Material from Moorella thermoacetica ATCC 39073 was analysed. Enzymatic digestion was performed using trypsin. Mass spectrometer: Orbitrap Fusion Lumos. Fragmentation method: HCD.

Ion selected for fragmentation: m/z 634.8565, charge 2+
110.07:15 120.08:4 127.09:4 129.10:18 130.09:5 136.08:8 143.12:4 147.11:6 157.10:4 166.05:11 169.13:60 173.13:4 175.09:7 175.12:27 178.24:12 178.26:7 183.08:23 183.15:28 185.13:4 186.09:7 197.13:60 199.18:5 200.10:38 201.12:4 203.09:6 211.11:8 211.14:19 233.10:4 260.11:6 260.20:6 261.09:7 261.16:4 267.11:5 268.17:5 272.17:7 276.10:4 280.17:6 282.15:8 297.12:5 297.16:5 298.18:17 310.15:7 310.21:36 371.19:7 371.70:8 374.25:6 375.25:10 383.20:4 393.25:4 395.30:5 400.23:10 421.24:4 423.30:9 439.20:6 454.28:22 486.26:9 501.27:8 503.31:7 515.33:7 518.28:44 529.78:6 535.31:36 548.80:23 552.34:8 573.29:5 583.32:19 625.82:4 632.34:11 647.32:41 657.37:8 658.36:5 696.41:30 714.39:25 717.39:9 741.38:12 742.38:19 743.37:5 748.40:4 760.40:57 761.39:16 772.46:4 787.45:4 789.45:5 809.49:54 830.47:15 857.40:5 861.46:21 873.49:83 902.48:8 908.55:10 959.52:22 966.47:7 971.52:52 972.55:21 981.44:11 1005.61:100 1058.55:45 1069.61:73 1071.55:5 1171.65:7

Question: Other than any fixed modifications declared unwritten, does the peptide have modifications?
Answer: Yes, record oxidation on M10.

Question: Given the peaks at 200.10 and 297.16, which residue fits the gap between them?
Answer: The spacing of 97.06 matches proline (P), whose residue mass is 97.05.

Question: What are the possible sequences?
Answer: AQPVLLEPVM[Oxidation]R - very high

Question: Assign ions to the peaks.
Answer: {"y1": 175.12, "b2-NH3": 183.08, "b2": 200.10, "b3": 297.16, "internal-PVL": 310.21, "y6-H2O 2+": 371.70, "internal-PVLL": 423.30, "y4-CH4SO": 454.28, "y9-CH4SO 2+": 503.31, "y4": 518.28, "y9 2+": 535.31, "internal-PVLLE": 552.34, "y5-CH4SO": 583.32, "y5": 647.32, "y6-CH4SO": 696.41, "y6-NH3": 743.37, "y6": 760.40, "y7-CH4SO": 809.49, "b8-H2O": 830.47, "y7": 873.49, "y8-CH4SO": 908.55, "y9-CH4SO": 1005.61, "y9": 1069.61}

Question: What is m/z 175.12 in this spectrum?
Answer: The peak at m/z 175.12 comes from y1, that is, the last residue (R), charge 1+.

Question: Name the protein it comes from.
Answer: Elongation factor G (fusA, Q2RFP4), residues 595 to 605 (not unique: other genes encoding it, 1).

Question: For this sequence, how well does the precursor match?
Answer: Compared with the calculated m/z (634.8552), the error amounts to +2.1 ppm.